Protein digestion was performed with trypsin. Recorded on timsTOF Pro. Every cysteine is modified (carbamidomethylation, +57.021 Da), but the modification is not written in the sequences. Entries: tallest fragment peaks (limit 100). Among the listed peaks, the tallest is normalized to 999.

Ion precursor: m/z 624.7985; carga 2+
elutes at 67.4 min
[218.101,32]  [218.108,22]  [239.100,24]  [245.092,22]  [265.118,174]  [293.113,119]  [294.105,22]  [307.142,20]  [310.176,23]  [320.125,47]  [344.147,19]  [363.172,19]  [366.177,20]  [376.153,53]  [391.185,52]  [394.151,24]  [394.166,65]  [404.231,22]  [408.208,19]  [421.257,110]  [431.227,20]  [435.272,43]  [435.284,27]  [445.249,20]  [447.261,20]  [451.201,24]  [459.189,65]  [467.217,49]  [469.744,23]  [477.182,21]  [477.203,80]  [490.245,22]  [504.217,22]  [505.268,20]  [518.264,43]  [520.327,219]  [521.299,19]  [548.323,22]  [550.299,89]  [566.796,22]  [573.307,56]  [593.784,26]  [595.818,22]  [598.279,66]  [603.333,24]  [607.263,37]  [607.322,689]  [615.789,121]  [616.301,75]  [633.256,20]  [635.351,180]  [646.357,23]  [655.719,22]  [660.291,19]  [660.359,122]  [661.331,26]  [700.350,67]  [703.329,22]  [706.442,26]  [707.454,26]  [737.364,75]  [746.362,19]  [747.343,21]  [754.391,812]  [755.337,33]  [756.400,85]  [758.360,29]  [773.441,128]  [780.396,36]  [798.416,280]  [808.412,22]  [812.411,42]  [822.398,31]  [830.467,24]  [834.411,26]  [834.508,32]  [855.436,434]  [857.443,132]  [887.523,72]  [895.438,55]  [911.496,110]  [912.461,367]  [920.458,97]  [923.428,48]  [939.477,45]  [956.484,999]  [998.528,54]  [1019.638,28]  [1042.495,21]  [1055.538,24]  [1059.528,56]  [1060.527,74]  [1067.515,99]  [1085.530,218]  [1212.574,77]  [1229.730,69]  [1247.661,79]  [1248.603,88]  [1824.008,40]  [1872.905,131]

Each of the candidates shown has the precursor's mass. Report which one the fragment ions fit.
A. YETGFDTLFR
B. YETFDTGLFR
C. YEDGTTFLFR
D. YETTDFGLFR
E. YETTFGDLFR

Option E, YETTFGDLFR. b and y ions matched to peaks: 7 for A, 6 for B, 4 for C, 7 for D and 9 for E.

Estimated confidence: very strong
Fragment matches: 435.272: y3, 550.299: y4, 607.322: y5, 754.391: y6, 855.436: y7, 956.484: y8, 1085.530: y9, 293.113: b2, 394.166: b3, 737.364: y6-NH3, 469.744: y8-H2O²⁺, 1067.515: y9-H2O, 376.153: b3-H2O, 477.203: b4-H2O, 265.118: a2, 615.789: p-H2O²⁺, 320.125: internal-FGD